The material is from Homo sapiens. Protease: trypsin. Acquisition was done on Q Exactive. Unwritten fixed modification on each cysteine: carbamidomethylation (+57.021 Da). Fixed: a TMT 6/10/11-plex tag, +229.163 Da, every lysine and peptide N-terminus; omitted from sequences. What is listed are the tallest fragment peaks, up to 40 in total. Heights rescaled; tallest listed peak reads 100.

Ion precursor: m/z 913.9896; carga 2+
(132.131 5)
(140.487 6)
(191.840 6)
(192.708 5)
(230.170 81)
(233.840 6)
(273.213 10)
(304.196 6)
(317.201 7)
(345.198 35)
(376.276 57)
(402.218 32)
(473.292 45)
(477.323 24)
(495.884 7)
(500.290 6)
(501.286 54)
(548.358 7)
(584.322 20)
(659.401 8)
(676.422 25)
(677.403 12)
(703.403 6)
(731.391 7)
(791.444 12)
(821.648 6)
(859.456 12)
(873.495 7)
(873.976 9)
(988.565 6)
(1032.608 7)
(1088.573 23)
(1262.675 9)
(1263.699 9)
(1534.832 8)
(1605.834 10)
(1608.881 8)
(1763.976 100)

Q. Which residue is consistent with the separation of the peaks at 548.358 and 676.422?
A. The residue matching the gap of 128.064 is glutamine (Q), residue mass 128.059.

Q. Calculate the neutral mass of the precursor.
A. Result 1825.965 Da; calc: (m/z − 1.00728) × 2.

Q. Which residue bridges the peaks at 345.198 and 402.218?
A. The gap amounts to 57.020; the matching residue is glycine (G) at residue mass 57.021.

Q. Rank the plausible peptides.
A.
- DGVM[Oxidation]FQIDQATK 99%

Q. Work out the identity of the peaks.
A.
376.276  y_1+ +K
477.323  y_2+ +T
548.358  y_3+ +A
676.422  y_4+ +Q
791.444  y_5+ +D
345.198  b_1+ +D
402.218  b_2+ +G
501.286  b_3+ +V
659.401  y_4-NH3+
584.322  b_4-CH4SO+
731.391  b_5-CH4SO+
317.201  a_1+
473.292  a_3+
230.170  intact tag

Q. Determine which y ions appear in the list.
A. y1, y2, y3, y4 and y5.